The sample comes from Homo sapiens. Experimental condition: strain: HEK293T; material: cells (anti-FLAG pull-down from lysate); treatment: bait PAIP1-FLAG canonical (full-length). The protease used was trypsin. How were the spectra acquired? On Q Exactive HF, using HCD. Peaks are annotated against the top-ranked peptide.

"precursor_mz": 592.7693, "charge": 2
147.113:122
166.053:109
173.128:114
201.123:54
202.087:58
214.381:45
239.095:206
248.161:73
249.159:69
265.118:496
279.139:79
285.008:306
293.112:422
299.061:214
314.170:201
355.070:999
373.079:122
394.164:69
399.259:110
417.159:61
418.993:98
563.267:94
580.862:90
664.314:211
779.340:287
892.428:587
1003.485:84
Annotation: 147.113 (y1), 248.161 (y2), 563.267 (y5), 664.314 (y6), 779.340 (y7), 892.428 (y8), 293.112 (b2), 265.118 (a2), 417.159 (internal TGEE)
Candidate: YEIDTGEETK, near certain, 99%
Molecular formula: C50H77N11O22; Monoisotopic mass: 1183.5245 Da; Intensity explained: 44%; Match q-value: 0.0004